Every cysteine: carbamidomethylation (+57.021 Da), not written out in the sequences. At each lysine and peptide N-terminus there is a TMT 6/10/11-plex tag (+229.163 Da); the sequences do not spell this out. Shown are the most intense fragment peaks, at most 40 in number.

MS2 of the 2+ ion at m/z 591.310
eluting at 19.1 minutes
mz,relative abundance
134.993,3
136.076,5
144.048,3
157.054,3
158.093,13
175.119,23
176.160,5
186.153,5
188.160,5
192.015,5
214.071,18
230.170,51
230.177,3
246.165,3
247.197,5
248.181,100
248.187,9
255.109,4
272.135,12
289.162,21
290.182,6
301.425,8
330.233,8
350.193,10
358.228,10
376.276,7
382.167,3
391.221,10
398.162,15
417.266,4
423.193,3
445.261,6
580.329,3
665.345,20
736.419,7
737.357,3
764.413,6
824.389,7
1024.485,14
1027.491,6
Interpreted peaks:
175.119 y1
289.162 y2
737.357 y6
824.389 y7
358.228 b1
445.261 b2
665.345 b4
764.413 b5
158.093 y1-NH3
272.135 y2-NH3
330.233 a1
417.266 a2
580.329 a3
736.419 a5
136.076 immonium Y
230.170 intact tag
Potential peptides:
  QSYGVENR (prob. 0.99)
PTMs: only the fixed ones
Elemental formula: C47[13C]4H81N14[15N]O17
Monoisotopic mass: 1180.6039 Da
Matched intensity: 44%
Cleavages seen: 6 of 7
Source protein: Retinoic acid-induced protein 3 (Gprc5a, Q8BHL4)
Protein's organism: Mus musculus
Neutral mass: 1180.605 Da
Order taken from the database: Y3-G4

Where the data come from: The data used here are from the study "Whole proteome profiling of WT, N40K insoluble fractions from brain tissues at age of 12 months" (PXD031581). The sample material stems from Mus musculus. Recorded for this sample: run type: fraction series; material: hippocampus; time: 12 months of age; extract: RIPA-insoluble fraction (8 M urea, 2% SDS); tmt mix: wild type and N40K transgenic; fraction: 25. Enzymatic digestion was performed using trypsin. These are HCD spectra acquired on Q Exactive HF.